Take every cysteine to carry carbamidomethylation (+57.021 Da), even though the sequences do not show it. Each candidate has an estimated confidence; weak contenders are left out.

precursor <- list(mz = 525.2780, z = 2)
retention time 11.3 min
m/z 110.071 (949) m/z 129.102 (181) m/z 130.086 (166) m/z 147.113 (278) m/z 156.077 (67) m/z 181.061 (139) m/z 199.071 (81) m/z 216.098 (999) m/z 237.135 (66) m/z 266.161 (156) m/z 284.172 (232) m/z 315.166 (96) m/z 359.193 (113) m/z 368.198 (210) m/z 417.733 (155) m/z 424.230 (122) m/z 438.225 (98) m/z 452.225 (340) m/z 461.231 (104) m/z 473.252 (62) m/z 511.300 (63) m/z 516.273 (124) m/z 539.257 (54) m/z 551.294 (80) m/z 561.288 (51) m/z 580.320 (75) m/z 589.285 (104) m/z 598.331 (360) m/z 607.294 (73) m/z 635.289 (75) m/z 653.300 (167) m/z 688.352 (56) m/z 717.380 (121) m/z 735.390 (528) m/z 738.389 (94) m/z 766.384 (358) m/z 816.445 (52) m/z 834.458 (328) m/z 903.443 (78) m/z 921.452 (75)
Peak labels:
  147.113 y1 +K
  921.452 y8
  461.231 y8++
  266.161 b2 +KH
  580.320 b5 +LNS
  717.380 b6 +H
  359.193 b6++
  903.443 b8 +EG
  452.225 b8++
  129.102 y1-H2O
  130.086 y1-NH3
  315.166 y3-H2O
  539.257 y5-H2O
  653.300 y6-H2O
  766.384 y7-H2O
  516.273 parent-H2O++
  110.071 imm H
Proposed peptides:
#1 KHLNSHEGK (confident, 99%)
Modified residues: none
Chemical formula: C44H72N16O14
Explained intensity: 46%
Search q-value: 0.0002
Taxon: Homo sapiens

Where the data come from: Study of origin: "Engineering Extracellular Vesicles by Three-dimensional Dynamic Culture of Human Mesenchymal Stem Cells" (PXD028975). Species: Homo sapiens. Conditions of this sample: strain: primary bone marrow mesenchymal stem cells; material: extracellular vesicles from conditioned medium; treatment: 3D dynamic aggregate culture; medium: alpha-MEM with 10% EV-depleted fetal bovine serum; extract: PEG precipitation, S-trap digest, high pH reversed-phase fractionation. Digested with trypsin. Mass spectrometer used: Q Exactive HF.